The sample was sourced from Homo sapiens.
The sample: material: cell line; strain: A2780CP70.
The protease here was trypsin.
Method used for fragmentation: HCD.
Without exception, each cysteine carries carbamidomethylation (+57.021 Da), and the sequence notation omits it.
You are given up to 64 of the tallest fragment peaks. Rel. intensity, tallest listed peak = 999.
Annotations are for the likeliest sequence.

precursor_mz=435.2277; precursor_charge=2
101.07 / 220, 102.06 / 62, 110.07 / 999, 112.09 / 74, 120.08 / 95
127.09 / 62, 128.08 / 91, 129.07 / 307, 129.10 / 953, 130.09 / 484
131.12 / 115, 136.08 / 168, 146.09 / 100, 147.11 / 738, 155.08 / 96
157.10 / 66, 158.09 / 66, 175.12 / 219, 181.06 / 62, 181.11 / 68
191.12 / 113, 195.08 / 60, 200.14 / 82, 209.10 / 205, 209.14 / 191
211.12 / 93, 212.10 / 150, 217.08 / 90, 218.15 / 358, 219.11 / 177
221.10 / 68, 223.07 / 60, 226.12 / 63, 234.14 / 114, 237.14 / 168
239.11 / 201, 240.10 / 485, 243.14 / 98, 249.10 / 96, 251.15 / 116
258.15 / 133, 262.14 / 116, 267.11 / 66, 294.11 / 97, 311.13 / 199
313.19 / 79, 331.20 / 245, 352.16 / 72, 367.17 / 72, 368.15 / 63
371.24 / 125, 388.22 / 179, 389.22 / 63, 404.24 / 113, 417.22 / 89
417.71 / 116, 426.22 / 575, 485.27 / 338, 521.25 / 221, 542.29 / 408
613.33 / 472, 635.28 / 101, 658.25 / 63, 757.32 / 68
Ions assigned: 147.11: y1, 234.14: y2, 331.20: y3, 388.22: y4, 485.27: y5, 243.14: y5²⁺, 542.29: y6, 613.33: y7, 129.10: y1-H2O, 130.09: y1-NH3, 313.19: y3-H2O, 239.11: b2-H2O, 240.10: b2-NH3, 311.13: b3-NH3, 367.17: b4-H2O, 368.15: b4-NH3, 521.25: b6-H2O, 101.07: a1, 426.22: p-H2O²⁺, 127.09: int(GP-CO), 129.07: int(AG), 155.08: int(GP), 212.10: int(GPG), 226.12: int(AGP)
Candidates:
#1 QQAGPGPSK: 99%
Elemental formula: C36H60N12O13 | Theoretical neutral mass: 868.4403 Da | Cleavages seen: 7 of 8 | Taxon: Homo sapiens | Measured neutral mass: 868.441 Da